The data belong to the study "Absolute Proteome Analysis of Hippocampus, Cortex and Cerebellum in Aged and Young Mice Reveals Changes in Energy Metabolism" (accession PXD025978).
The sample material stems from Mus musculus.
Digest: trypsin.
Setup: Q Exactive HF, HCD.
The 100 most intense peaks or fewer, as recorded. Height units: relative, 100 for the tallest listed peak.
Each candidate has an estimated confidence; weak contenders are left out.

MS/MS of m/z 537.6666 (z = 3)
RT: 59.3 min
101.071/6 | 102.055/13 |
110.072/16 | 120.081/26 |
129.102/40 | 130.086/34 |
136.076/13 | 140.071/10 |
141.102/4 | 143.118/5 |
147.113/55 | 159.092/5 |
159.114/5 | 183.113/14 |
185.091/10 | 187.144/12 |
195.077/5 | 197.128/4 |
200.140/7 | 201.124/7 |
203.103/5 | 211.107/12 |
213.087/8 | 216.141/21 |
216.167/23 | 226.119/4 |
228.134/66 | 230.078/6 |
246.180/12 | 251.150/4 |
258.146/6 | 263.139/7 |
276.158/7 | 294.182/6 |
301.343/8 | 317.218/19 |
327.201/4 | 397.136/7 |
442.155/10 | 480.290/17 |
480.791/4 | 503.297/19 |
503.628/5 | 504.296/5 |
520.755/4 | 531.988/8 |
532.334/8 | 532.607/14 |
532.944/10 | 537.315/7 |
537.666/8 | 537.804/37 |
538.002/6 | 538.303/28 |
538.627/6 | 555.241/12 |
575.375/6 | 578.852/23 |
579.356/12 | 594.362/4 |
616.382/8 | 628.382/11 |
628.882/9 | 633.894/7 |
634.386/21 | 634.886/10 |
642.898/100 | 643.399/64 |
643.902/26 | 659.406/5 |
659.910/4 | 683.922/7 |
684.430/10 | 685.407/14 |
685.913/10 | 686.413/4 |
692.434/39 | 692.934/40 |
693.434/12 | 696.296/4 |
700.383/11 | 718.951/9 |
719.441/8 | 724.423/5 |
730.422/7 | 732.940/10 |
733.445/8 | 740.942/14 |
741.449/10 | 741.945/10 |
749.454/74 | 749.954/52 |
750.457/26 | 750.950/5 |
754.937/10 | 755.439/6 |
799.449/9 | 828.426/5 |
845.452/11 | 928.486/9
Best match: LNVPVRQQRLLFK
Probability correct: 0.99
Formula: C74H127N23O17
Calculated monoisotopic mass: 1609.9780 Da
Mass error: -0.0 ppm
Explained intensity: 56%
Cleavages seen: 6 of 12
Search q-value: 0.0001
Observed mass: 1609.978 Da
Fragment annotation:
- immonium Q, 101.071
- immonium F, 120.081
- y(1)-H2O, 129.102
- y(1)-NH3, 130.086
- y(1), 147.113
- VP internal, 197.128
- a(2), 200.140
- b(2)-NH3, 211.107
- b(2), 228.134
- y(2), 294.182
- b(3), 327.201
- prec-NH3+++, 531.988
- prec+++, 537.666
- prec+++ M+1, 538.002
- y(9)++, 594.362
- y(10)-NH3++, 634.386
- y(10)-NH3++ M+1, 634.886
- y(10)++, 642.898
- y(10)++ M+1, 643.399
- y(10)++ M+2, 643.902
- b(11)++, 659.406
- b(11)++ M+1, 659.910
- y(11)-NH3++, 683.922
- y(11)-NH3++ M+1, 684.430
- y(11)++, 692.434
- y(11)++ M+1, 692.934
- y(11)++ M+2, 693.434
- b(12)-NH3++, 724.423
- b(12)++, 732.940
- b(12)++ M+1, 733.445
- y(12)-NH3++, 740.942
- y(12)-NH3++ M+1, 741.449
- y(12)-NH3++ M+2, 741.945
- y(12)++, 749.454
- y(12)++ M+1, 749.954
- y(12)++ M+2, 750.457
Probable co-eluting peptide: ETDNLWAVK [z=2] - y(2) 246.180, y(3) 317.218, y(4) 503.297, y(5) 616.382, y(6) 730.422, y(7) 845.452